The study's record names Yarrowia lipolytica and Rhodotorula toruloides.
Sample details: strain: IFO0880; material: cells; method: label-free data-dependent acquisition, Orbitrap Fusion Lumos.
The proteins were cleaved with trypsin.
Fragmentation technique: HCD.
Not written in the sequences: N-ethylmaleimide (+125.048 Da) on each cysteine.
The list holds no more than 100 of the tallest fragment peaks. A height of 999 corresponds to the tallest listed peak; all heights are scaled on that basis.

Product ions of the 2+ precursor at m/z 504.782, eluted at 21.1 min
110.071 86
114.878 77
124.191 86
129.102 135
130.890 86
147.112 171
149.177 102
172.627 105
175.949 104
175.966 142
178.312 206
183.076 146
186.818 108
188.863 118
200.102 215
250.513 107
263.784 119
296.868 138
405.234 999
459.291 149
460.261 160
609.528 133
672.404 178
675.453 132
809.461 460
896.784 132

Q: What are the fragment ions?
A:
147.112 → y1 +K
459.291 → y4 +AQL
672.404 → y6 +NV
809.461 → y7 +H
405.234 → y7^2
200.102 → b2 +AQ
129.102 → y1-H2O
183.076 → b2-NH3
110.071 → immonium H

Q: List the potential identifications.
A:
* AQHNVAQLK, 0.99

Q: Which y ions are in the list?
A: y1, y4, y6 and y7.